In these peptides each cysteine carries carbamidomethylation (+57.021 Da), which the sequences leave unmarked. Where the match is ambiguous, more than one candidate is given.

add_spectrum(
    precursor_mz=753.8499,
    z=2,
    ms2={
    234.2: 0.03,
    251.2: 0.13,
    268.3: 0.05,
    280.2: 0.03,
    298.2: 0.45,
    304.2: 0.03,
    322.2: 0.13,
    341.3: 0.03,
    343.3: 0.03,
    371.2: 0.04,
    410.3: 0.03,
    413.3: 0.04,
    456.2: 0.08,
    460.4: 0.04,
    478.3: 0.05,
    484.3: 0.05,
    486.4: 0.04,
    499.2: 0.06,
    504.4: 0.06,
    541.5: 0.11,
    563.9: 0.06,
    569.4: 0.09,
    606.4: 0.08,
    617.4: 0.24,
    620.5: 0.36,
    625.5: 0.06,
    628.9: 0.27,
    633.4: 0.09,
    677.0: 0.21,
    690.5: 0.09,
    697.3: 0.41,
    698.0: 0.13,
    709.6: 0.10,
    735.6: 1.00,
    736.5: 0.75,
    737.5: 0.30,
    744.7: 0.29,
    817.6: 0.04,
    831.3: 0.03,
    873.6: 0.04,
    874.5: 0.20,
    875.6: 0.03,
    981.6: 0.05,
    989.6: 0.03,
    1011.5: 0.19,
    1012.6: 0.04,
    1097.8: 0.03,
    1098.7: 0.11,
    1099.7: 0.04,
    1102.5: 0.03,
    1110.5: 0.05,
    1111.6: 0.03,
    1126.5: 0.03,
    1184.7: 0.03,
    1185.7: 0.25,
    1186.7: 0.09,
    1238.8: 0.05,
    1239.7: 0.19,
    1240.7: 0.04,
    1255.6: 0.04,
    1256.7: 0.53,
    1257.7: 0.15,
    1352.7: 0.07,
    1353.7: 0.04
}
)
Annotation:
m/z 1256.7: y11
m/z 697.3: y12++
m/z 620.5: b11++
m/z 628.9: y11++
m/z 1185.7: y10
m/z 677.0: b12++
m/z 874.5: y7
m/z 1011.5: y8
m/z 1239.7: b11
m/z 1257.7: y11 13C
m/z 322.2: b3
m/z 251.2: b2
m/z 1098.7: y9
m/z 1186.7: y10 13C
m/z 633.4: b6
m/z 690.5: b7
m/z 1352.7: b12
m/z 268.3: y2
m/z 981.6: b9
m/z 478.3: b5-H2O
m/z 1238.8: y11-H2O
m/z 1110.5: b10
m/z 1353.7: b12 13C
m/z 817.6: y6
m/z 1240.7: b11 13C
m/z 1099.7: y9 13C
m/z 1012.6: y8 13C
m/z 875.6: y7 13C
m/z 304.2: b3-H2O
m/z 1111.6: b10 13C
Possible peptides:
* IHASSHGCMEELK(+8) 99%
Formula: C55[13C]6H99N17[15N]2O21S2; Calculated mass: 1505.6846 Da; Precursor mass error: +0.4 ppm; Bond coverage: 11 of 12; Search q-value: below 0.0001; From protein: Ribonuclease J 2 (rnj2, Q99UJ7); Position in protein: 365-377

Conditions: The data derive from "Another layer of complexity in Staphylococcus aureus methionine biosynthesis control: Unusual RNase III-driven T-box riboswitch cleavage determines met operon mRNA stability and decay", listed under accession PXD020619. Sample source (organism): Staphylococcus aureus subsp. aureus str. Newman. Conditions of this sample: strain: Newman; material: cells; medium: chemically defined medium without methionine; treatment: methionine addition after methionine deprivation; dose: 10 mM methionine. The proteins were cleaved with trypsin. Low-resolution MS/MS; allow 0.5 m/z on fragment masses.